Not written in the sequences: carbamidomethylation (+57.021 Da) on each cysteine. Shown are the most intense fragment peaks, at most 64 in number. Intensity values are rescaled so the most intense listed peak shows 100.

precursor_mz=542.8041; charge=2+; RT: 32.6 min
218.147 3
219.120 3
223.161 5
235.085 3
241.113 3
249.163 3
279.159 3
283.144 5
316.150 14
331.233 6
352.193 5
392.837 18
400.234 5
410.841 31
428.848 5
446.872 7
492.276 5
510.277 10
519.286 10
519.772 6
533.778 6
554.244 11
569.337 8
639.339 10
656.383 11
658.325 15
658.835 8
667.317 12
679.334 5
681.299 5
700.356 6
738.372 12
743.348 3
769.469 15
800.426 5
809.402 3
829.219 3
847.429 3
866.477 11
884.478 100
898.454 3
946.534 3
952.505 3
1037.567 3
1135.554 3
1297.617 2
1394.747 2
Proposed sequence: TVDLSTHLAK, 50%; or TVDLSTHIAK, 50%
Observed mass: 1083.594 Da
Matched peaks (best match): 218.147 -> y2, 331.233 -> y3, 569.337 -> y5, 656.383 -> y6, 769.469 -> y7, 884.478 -> y8, 492.276 -> y9 2+, 316.150 -> b3, 639.339 -> y6-NH3, 866.477 -> y8-H2O

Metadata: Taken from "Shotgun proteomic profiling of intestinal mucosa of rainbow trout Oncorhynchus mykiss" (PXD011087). This sample is of Oncorhynchus mykiss origin. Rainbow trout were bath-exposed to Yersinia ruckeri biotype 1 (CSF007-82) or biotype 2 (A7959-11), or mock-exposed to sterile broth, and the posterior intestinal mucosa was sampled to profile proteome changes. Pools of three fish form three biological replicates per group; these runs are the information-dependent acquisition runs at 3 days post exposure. Experimental condition: material: posterior intestinal mucosa; treatment: Yersinia ruckeri biotype 2 (A7959-11) bath exposure; time: 3 days post exposure; extract: FASP tryptic digest. The proteins had been digested by trypsin. Data acquired on TripleTOF 5600.